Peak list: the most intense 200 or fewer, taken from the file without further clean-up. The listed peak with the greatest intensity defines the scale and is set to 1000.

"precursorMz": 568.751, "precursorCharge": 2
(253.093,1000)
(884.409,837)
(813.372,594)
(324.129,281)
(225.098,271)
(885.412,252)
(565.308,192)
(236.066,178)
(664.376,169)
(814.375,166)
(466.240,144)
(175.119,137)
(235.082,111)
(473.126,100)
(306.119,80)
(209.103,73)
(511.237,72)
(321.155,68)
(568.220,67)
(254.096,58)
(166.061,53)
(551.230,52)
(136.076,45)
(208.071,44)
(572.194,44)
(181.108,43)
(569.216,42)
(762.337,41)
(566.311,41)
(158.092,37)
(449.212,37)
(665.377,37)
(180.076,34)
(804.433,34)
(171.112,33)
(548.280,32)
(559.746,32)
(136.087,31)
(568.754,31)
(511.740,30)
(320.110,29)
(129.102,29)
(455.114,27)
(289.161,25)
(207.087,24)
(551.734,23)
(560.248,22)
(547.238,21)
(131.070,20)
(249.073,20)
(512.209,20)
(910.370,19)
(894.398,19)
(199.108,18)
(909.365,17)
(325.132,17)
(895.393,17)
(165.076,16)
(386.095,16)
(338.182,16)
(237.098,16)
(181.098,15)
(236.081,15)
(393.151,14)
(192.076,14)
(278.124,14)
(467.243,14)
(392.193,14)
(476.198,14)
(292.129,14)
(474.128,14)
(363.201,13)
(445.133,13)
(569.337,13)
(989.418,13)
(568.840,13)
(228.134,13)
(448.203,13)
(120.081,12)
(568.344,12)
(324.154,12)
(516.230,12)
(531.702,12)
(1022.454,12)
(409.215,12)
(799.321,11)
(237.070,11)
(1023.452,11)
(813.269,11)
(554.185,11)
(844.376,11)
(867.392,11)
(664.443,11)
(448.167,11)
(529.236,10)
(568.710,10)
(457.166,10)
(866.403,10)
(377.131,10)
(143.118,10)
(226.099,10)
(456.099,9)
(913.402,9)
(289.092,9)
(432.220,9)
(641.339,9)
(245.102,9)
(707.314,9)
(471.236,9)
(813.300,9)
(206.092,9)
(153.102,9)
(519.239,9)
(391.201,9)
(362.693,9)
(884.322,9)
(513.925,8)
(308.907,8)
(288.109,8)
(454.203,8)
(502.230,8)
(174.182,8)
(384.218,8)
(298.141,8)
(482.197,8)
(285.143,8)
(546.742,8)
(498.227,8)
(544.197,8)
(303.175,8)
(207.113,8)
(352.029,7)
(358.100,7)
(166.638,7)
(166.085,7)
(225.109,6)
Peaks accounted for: 175.119 [y1 +R], 338.182 [y2 +Y], 409.215 [y3 +A], 466.240 [y4 +G], 565.308 [y5 +V], 664.376 [y6 +V], 813.372 [y7 +C(+45.99)], 884.409 [y8 +A], 511.237 [y9(2+) +H], 253.093 [b2 +DH], 324.129 [b3 +A], 473.126 [b4 +C(+45.99)], 572.194 [b5 +V], 799.321 [b8 +VGA], 158.092 [y1-NH3], 321.155 [y2-NH3], 392.193 [y3-NH3], 449.212 [y4-NH3], 548.280 [y5-NH3], 235.082 [b2-H2O], 306.119 [b3-H2O], 455.114 [b4-H2O], 554.185 [b5-H2O], 225.098 [a2], 445.133 [a4], 544.197 [a5], 559.746 [p-H2O(2+)], 568.754 [p(2+)], 181.108 [HA-CO internal], 209.103 [HA internal], 228.134 [VGA internal], 249.073 [C(+45.99)V internal], 292.129 [GAY internal], 320.110 [AC(+45.99)V internal], 358.100 [HAC(+45.99) internal], 457.166 [HAC(+45.99)V internal], 136.076 [imm Y], 226.099 [a2 M+1], 254.096 [b2 M+1], 325.132 [b3 M+1], 467.243 [y4 M+1], 474.128 [b4 M+1], 511.740 [y9(2+) M+1], 560.248 [p-H2O(2+) M+1], 566.311 [y5 M+1], 665.377 [y6 M+1], 814.375 [y7 M+1], 885.412 [y8 M+1]
Top hit: DHAC(+45.99)VVGAYR - 99%
Modifications: methylthio (MMTS) blocking on C4
Chemical formula: C47H73N15O14S2
Calculated mass: 1135.4903 Da
Bond coverage: 9 of 9
Protein: rRNA 2'-O-methyltransferase fibrillarin (AXG93_3256s1430, A0A176VMA2)
Precursor neutral mass: 1135.487 Da
Residues the ladder does not order: none

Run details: This one is from Marchantia polymorpha. Digested with trypsin. Instrument: Orbitrap Exploris 480 (fragmentation by HCD).